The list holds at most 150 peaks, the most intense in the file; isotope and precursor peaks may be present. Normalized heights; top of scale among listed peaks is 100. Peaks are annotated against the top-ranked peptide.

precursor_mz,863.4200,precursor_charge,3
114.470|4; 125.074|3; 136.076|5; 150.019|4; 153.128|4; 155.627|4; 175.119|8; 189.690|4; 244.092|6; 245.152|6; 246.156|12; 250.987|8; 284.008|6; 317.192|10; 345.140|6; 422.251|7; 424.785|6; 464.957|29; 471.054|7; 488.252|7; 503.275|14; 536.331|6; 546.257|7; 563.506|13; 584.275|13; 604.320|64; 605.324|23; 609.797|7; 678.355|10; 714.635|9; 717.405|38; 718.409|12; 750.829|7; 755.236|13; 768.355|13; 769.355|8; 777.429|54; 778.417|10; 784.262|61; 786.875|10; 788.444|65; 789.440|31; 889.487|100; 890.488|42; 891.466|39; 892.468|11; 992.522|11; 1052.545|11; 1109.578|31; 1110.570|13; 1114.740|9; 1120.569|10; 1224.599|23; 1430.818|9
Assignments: 175.119 is y1 +R, 246.156 is y2 +A, 317.192 is y3 +A, 503.275 is y4 +W, 604.320 is y5 +T, 717.405 is y6 +L, 788.444 is y7 +A, 889.487 is y8 +T, 1052.545 is y9 +Y, 1109.578 is y10 +G, 1224.599 is y11 +N(+0.98), 678.355 is b7, 777.429 is b8 +V, 891.466 is b9 +N, 992.522 is b10 +T, 1120.569 is b11 +Q, 488.252 is b10-NH3++, 609.797 is b12-NH3++, 244.092 is int QD, 345.140 is int TQD, 136.076 is Imm-Y, 605.324 is y5 iso1, 718.409 is y6 iso1, 890.488 is y8 iso1, 892.468 is b9 iso1
Top candidate: LVAHGAEVNTQDEN(+0.98)GYTALTWAAR
Match confidence: 0.95
Modifications: deamidation on N14 | Elemental formula: C112H170N32O39 | Monoisotopic mass: 2587.2303 Da | Intensity explained: 66% | Backbone bonds with an ion: 16 of 23 | Protein: Ankyrin repeat, SAM and basic leucine zipper domain-containing protein 1 (ASZ1, Q8WWH4) | Residues: 168-191 | Protein's organism: Homo sapiens | Neutral mass: 2587.238 Da | Order not fixed by the main ion series: L1-E7, D12-E13

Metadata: organism=Homo sapiens. Precursors were fragmented using HCD.